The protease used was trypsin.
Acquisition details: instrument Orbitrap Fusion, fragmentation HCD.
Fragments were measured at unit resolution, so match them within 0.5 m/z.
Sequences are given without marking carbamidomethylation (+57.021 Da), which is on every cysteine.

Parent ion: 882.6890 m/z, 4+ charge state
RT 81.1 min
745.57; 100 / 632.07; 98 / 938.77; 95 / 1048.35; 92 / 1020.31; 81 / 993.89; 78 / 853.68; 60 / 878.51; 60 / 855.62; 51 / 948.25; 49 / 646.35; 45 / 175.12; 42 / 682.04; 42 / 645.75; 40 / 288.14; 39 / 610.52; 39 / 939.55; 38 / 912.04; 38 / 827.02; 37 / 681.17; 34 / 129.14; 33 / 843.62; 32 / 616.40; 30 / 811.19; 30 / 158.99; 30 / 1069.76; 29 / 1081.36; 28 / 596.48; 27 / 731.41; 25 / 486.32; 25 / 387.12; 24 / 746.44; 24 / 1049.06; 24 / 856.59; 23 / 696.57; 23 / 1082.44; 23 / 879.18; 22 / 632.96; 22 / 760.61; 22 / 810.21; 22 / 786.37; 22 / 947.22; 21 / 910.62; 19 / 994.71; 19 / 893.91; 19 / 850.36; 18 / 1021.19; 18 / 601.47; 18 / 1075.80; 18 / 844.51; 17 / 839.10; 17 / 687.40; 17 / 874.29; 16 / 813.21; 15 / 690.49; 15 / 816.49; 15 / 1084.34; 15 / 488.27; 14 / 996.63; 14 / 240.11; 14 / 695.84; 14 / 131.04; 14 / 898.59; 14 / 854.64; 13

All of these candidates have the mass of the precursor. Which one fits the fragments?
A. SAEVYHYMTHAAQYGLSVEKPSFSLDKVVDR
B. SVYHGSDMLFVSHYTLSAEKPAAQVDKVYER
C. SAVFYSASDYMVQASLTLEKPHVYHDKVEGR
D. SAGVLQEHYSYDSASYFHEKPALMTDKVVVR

The peptide is SAEVYHYMTHAAQYGLSVEKPSFSLDKVVDR (A). Match counts for b and y ions: 33 for A, 6 for B, 4 for C and 7 for D.

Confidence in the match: confident
Explained peaks: b(13)^2 at 745.57 | y(11)^2 at 632.07 | y(17)^2 at 938.77 | y(18)^2 at 1020.31 | y(26)^3 at 993.89 | y(15)^2 at 853.68 | precursor-H2O^4 at 878.51 | b(15)^2 at 855.62 | y(25)^3 at 948.25 | y(1) at 175.12 | b(11)^2 at 645.75 | b(3) at 288.14 | b(10)^2 at 610.52 | b(16)^2 at 912.04 | b(14)^2 at 827.02 | y(5) at 616.40 | b(2) at 158.99 | b(19)^2 at 1069.76 | y(6) at 731.41 | b(4) at 387.12 | y(13)^2 at 760.61 | y(14)^2 or y(22)-H2O^3 at 810.21 | b(7) at 850.36 | b(6) at 687.40 | y(22)^3 at 816.49 | y(19)^2 at 1084.34 | y(4) at 488.27 | a(2) at 131.04